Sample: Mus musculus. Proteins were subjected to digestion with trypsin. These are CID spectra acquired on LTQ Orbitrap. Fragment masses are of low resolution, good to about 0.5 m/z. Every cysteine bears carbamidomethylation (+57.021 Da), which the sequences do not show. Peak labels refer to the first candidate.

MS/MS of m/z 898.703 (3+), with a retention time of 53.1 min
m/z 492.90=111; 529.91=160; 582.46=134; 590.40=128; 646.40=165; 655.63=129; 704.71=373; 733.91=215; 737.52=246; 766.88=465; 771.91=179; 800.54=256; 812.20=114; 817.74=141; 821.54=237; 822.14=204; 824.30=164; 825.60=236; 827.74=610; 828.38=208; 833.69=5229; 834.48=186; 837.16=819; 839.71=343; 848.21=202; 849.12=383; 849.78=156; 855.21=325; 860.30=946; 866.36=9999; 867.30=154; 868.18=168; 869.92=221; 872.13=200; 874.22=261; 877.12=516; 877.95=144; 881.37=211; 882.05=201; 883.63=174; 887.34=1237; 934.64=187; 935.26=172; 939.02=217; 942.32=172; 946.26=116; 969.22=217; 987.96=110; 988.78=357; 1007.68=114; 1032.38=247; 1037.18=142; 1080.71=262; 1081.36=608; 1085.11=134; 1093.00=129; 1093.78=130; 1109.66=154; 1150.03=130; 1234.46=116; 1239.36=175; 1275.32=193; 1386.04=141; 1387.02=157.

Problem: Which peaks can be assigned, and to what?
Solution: 704.71 [y12²⁺], 737.52 [y6], 837.16 [y21³⁺], 866.36 [precursor-H3PO4³⁺], 877.12 [y15²⁺], 969.22 [y17-H3PO4²⁺]

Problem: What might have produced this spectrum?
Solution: GQLHGS[+79.9663]S[+79.9663]DESEVENEAKDIFSQK, strong, 90%; or GQLHGS[+79.9663]SDES[+79.9663]EVENEAKDIFSQK, very weak, 5%

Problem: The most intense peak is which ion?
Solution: m/z 866.36 is identified as precursor-H3PO4³⁺, representing the whole peptide after loss of phosphoric acid.

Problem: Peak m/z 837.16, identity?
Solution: The ion y21³⁺ accounts for m/z 837.16: the last 21 residues (LHGSSDESEVENEAKDIFSQK), charge 3+.

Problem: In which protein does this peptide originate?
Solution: U3 small nucleolar RNA-associated protein 18 homolog (Utp18, Q5SSI6), residues 109 to 131.